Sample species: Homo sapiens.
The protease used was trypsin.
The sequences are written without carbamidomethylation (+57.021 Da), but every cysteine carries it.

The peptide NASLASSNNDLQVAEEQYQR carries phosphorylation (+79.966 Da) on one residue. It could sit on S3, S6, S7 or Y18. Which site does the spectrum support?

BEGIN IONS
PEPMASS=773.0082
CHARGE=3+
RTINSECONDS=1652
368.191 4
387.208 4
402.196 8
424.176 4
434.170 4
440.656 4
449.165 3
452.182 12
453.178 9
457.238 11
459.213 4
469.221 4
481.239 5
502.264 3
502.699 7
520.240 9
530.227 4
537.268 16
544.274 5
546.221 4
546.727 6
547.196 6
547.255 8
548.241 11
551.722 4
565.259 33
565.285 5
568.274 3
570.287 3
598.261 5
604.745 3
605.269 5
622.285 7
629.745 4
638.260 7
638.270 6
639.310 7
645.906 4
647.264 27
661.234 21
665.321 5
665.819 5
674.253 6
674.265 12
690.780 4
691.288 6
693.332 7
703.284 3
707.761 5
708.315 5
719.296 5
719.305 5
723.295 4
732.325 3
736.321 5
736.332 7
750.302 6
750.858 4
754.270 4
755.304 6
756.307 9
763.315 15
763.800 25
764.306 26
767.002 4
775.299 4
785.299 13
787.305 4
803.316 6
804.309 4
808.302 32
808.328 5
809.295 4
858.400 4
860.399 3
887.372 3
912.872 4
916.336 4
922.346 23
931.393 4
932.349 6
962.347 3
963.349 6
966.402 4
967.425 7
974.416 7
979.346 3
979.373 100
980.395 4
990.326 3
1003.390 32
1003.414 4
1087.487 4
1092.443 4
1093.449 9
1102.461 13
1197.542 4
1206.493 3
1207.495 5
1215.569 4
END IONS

The position is Y18, as in NASLASSNNDLQVAEEQY[Phospho]QR. Ion(s) y4+ at 674.265, y7+ at 1003.390 and y8+ at 1102.461: match for Y18, no match for S7. On the basis of y4+ at 674.265, y7+ at 1003.390 and y8+ at 1102.461, the site that fits is Y18, not S6. y4+ at 674.265, y7+ at 1003.390 and y8+ at 1102.461 can be explained by Y18 but not by S3.

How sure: near certain, 99%
Peak annotations: y4+ = 674.265, y5+ = 803.316, y6+ = 932.349, y7+ = 1003.390, y8+ = 1102.461, y8++ = 551.722, y14++ = 887.372, y16++ = 966.402, b5+ = 457.238, b6+ = 544.274, b10+ = 974.416, b11+ = 1087.487, b12+ = 1215.569, y5-H2O+ = 785.299, b4-H2O+ = 368.191, b12-H2O+ = 1197.542, precursor-H2O+++ = 767.002